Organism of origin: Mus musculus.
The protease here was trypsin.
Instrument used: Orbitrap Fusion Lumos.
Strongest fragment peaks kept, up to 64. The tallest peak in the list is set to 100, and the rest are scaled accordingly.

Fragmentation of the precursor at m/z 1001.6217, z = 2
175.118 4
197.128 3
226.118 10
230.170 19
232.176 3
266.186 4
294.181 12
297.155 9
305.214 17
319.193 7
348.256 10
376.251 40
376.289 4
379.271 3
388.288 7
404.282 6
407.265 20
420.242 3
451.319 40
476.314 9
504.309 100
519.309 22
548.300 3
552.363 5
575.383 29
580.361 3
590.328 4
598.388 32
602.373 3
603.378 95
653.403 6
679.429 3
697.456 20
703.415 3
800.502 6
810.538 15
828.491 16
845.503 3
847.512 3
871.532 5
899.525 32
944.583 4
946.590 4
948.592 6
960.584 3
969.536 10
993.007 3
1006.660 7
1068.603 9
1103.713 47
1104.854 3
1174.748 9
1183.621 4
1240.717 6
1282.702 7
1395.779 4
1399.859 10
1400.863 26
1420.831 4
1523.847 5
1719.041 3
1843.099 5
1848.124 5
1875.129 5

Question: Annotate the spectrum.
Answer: 451.32 (y_1 +K[+304.2071]); 598.39 (y_2 +F); 697.46 (y_3 +V); 810.54 (y_4 +L); 1006.66 (y_6 +PV); 1103.71 (y_7 +P); 552.36 (y_7 2+); 1174.75 (y_8 +A); 1399.86 (y_10 +PQ); 376.25 (b_1 +[+304.2071]-A); 504.31 (b_2 +Q); 603.38 (b_3 +V); 828.49 (b_5 +PQ); 899.53 (b_6 +A); 348.26 (a_1); 476.31 (a_2); 575.38 (a_3); 871.53 (a_6); 197.13 (internal VP); 226.12 (internal PQ); 294.18 (internal PPV); 297.16 (internal PQA); 407.27 (internal PPVL); 590.33 (internal PQAPPV); 653.40 (internal PPVLVF); 305.21 (whole tag)

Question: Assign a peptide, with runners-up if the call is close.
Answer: {"[+304.2071]-AQVPQAPPVLVFK[+304.2071]": "very high, 99%"}

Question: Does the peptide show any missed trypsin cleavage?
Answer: Zero missed sites.